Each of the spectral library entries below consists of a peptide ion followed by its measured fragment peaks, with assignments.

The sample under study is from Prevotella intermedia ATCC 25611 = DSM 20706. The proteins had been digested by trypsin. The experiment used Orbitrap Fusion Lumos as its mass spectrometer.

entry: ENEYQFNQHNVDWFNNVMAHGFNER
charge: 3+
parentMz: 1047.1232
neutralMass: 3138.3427
m_z: [961.4326, 830.3919, 622.2955, 759.3545, 1288.5833, 1104.0228, 136.0757, 373.1363, 159.0918, 244.0932, 1174.5474, 191.0851, 355.1255, 1060.4999, 380.1807, 226.0825, 110.0712, 812.3967, 1044.4674, 175.1190, 217.0823, 120.0807, 417.1443, 219.0802, 1621.7294, 518.1891, 911.4664, 580.3094, 971.4143, 1435.6525, 1161.5355, 435.1548, 204.1344, 316.1506, 143.0814, 1737.7614, 417.2469, 1518.6331, 1239.0526, 481.2202, 288.1022, 338.0994, 130.0651, 1736.7787, 565.2751, 303.2034, 327.1310, 129.1022, 1042.4507, 199.0717, 306.1129, 1010.5316, 708.3165, 186.1240, 178.2476, 1501.6150, 1296.5723, 855.3727, 418.2062, 1146.4965, 742.3291, 1705.7008, 1070.4794, 1403.5974]
I: [100, 68, 61, 57, 39, 38, 30, 27, 26, 25, 24, 23, 21, 21, 20, 20, 19, 19, 18, 18, 18, 17, 16, 16, 16, 16, 16, 15, 15, 15, 15, 14, 13, 13, 13, 13, 13, 12, 12, 11, 11, 11, 11, 11, 10, 10, 10, 10, 10, 10, 10, 10, 9, 9, 9, 9, 9, 9, 9, 9, 9, 8, 8, 8]
annotation: ["y8", "y7", "y5", "y6", "y11", null, "immonium Y", "b3", "immonium W", "b2", "y10", null, "b3-H2O", "y9", "y6++", "b2-H2O", "immonium H", null, null, "y1", null, "immonium F", null, null, "y13", "b4-H2O", null, null, null, "y12", null, null, null, null, null, null, null, "b12", null, "y8++", null, null, null, "y14", "y4", null, null, null, null, null, null, null, null, null, null, "b12-NH3", null, null, "y3", null, "y6-NH3", null, null, "b11"]
Confidence: 0.99

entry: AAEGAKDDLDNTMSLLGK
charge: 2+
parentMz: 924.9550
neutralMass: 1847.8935
m_z: [204.1343, 317.2187, 129.1021, 517.3350, 601.2709, 143.0814, 986.4427, 1321.6300, 147.1127, 329.1461, 430.3030, 592.7659, 758.3344, 692.7935, 592.2657, 372.1883, 186.1237, 863.4662, 400.1831, 643.3056, 1100.4866, 789.8976, 1201.5330, 871.4169, 978.4930, 701.8022, 115.0864, 1402.5963, 701.3035, 725.8687, 648.3759, 130.0861, 1401.5955, 1450.7274, 1449.7244, 258.1086, 272.1244, 854.4180, 1206.6019, 1091.5768, 1183.5225, 104.0526, 916.4490, 302.1170, 692.2968, 789.3961, 311.1351, 355.1614, 200.1394, 725.3676, 1419.6058, 550.7467, 578.7642, 710.8084, 845.4139, 187.0714, 528.2789, 587.2701, 915.9505, 749.4237, 169.0970, 1533.6924, 298.1400, 178.2442]
I: [100, 70, 64, 35, 30, 28, 27, 26, 23, 22, 22, 22, 22, 21, 21, 19, 19, 17, 17, 16, 15, 15, 14, 14, 14, 14, 13, 13, 13, 13, 13, 13, 12, 12, 12, 11, 11, 10, 10, 10, 10, 9, 9, 9, 9, 9, 9, 9, 8, 8, 8, 8, 8, 7, 7, 7, 7, 7, 6, 6, 6, 6, 6, 6]
annotation: ["y2", "y3", "y1-H2O", "y5", "b12++", "b2", "b10", "y12", "y1", "b4", "y4", "b12-H2O++ isotope", "b8", null, "b12-H2O++", "a5", "y2-H2O", "y8", "b5", "b7", "b11", "y15++ isotope", "b12", "b9", "y9", "b14-H2O++ isotope", "a2", "b14-H2O isotope", "b14-H2O++", "y13++ isotope", "y6", "y1-NH3", "b14-H2O", "y13 isotope", "y13", "int AEG", "b3", null, "y11", "y10", "b12-H2O", "immonium M", "precursor-NH3++", null, null, "y15++", "b4-H2O", null, "int AK", "y13++", "b14", "b11++", null, null, null, "int EG", "b6", null, "precursor-H2O++", "y7", null, null, null, null]
Confidence: 0.99

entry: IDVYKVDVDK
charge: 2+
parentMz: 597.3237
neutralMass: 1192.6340
m_z: [183.1489, 129.1020, 147.1125, 211.1440, 866.4620, 234.1445, 86.0961, 229.1183, 959.4814, 483.2685, 588.3491, 703.3980, 981.4864, 1009.4811, 1080.5540, 186.0870, 213.0868, 130.0859, 241.0817, 868.4004, 936.4353, 136.0754, 575.3040, 540.7826, 965.5292, 717.3529, 794.3911, 201.1232, 605.3320, 705.3378, 328.1874, 823.3513, 361.2078, 262.1392, 169.0606, 604.2679, 568.2818, 550.3234, 830.4378, 872.4321, 110.0712, 175.1189, 833.4396, 324.2274, 476.2338, 292.1659, 351.1373, 567.2750, 228.1347, 246.1810, 471.1977, 420.2070, 759.3510, 215.1391, 364.1171, 635.2632, 963.4806, 129.0657, 235.0747, 403.2563, 449.2014, 748.3453, 433.7339, 231.0978]
I: [100, 91, 77, 70, 65, 64, 64, 57, 55, 44, 43, 41, 40, 39, 37, 35, 35, 35, 34, 34, 34, 33, 32, 30, 29, 28, 28, 27, 24, 24, 23, 22, 22, 22, 21, 21, 21, 20, 19, 19, 19, 19, 18, 18, 18, 18, 17, 17, 17, 17, 16, 16, 16, 16, 16, 15, 15, 14, 14, 14, 14, 14, 13, 13]
annotation: [null, "y1-H2O", "y1", null, "y7", null, "immonium L/I", "b2", null, "y8++", null, "y6", null, null, "y9", null, null, "y1-NH3", null, null, null, "immonium Y", "y5", "y9++", "y8", null, null, "a2", null, null, "b3", null, "y3", "y2", null, null, null, null, null, null, null, null, "b7", null, "y4", null, null, null, null, null, null, null, null, null, null, null, null, null, null, null, null, null, "y7++", null]
Confidence: 0.99

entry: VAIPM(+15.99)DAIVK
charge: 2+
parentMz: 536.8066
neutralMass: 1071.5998
m_z: [789.4241, 395.2159, 86.0968, 171.1140, 725.4252, 544.2486, 902.5030, 143.1188, 147.1138, 288.2058, 451.7588, 363.2166, 120.0814, 643.3168, 129.1030, 197.1300, 431.1633, 239.1765, 973.5511, 430.3063, 284.1982, 141.1029, 110.0716, 600.3508, 791.4212, 692.3708, 246.1818, 786.4187, 187.1455, 360.1228, 130.0867, 256.1304, 857.4589, 245.0971, 175.1201, 396.2144, 169.0981, 136.0765, 838.5158, 313.7377, 268.1664, 89.1321, 744.4368, 579.3173, 615.3856, 233.1667, 183.5266, 514.6190, 1031.6895, 516.3234, 745.4308, 420.2456, 563.5027, 84.0812, 387.4497, 85.7631, 131.0154, 114.3932, 140.0214, 188.9889, 413.3304, 178.2585, 440.8076, 125.2602]
I: [100, 94, 89, 56, 42, 20, 18, 18, 16, 14, 13, 12, 11, 11, 9, 9, 9, 8, 8, 7, 7, 6, 6, 6, 6, 6, 6, 5, 5, 5, 5, 5, 5, 5, 4, 4, 4, 4, 4, 4, 4, 4, 4, 4, 4, 4, 4, 4, 4, 4, 4, 4, 3, 3, 3, 3, 3, 3, 3, 3, 3, 3, 3, 3]
annotation: ["y7", "y7++", "immonium L/I", "b2", "y7-CH4SO", "int PM(+15.99)DAI", "y8", "a2", "y1", null, "y8++", "y7-CH4SO++", null, "b6", "y1-H2O", null, "int PM(+15.99)DA", null, "y9", "y4", "b3", null, null, null, null, "y6", "y2", null, null, "int PM(+15.99)D", "y1-NH3", null, null, "int PM(+15.99)", null, null, null, null, "y8-CH4SO", null, null, null, null, "b6-CH4SO", null, null, null, null, null, null, null, null, null, "immonium K-NH3", null, null, null, null, null, null, null, null, null, null]
Confidence: 0.99

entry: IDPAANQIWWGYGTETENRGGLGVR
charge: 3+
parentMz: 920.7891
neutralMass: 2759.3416
m_z: [969.4680, 1183.0801, 1026.0093, 876.4275, 1147.0618, 783.3883, 1182.5789, 1266.6233, 1090.0403, 845.0871, 169.0972, 1218.0970, 240.1347, 844.7514, 482.2371, 465.2102, 136.0757, 141.1022, 354.1783, 201.1236, 1081.5286, 1174.5702, 284.1247, 595.3203, 673.3453, 243.1087, 175.1190, 839.0785, 960.9566, 1138.5470, 129.1022, 710.3476, 229.1187, 468.2468, 754.8769, 1258.6134, 159.0917, 1179.5874, 371.2037, 1548.7423, 578.2937, 355.1617, 1174.0647, 397.2096, 1081.0349, 1031.0051, 828.4811, 183.1130, 558.3371, 215.1394, 356.1925, 1250.6189, 120.0809, 838.7468, 529.7885, 228.1342, 213.0871, 693.3245, 1271.6293, 1324.6445, 532.3116, 867.9193, 357.1775, 550.3007]
I: [100, 51, 44, 42, 38, 37, 31, 25, 20, 18, 15, 14, 13, 11, 10, 9, 9, 9, 8, 8, 8, 8, 7, 7, 7, 7, 7, 6, 6, 6, 6, 6, 5, 5, 5, 5, 5, 5, 5, 5, 5, 5, 5, 5, 4, 4, 4, 4, 4, 4, 4, 4, 4, 4, 4, 3, 3, 3, 3, 3, 3, 3, 3, 3]
annotation: ["y17++", "y21++ isotope", "y18++", "y16++", "y20++", "y15++", "y21++", "y23++", "y19++", "y23+++ isotope", "int PA", "y22++", "int PAA", "y23+++", "int PAANQ", null, "immonium Y", "int PA-CO", "int PAAN", "a2", "y19-NH3++", "y21-NH3++ isotope", "int DPA", "int PAANQI", "y13++", "int NQ", "y1", null, "y17-NH3++", "y20-NH3++", null, "b7", "b2", "b5", "y14++", null, "immonium W", null, null, "y15-NH3", null, "int DPAA", "y21-NH3++", "b4", "y19-H2O++", null, "y8", null, "y6", null, "int NQI", null, null, null, "y10++", "int GGL", "int DP", "b7-NH3", "y12-NH3", null, null, "y16-NH3++", null, null]
Confidence: 0.99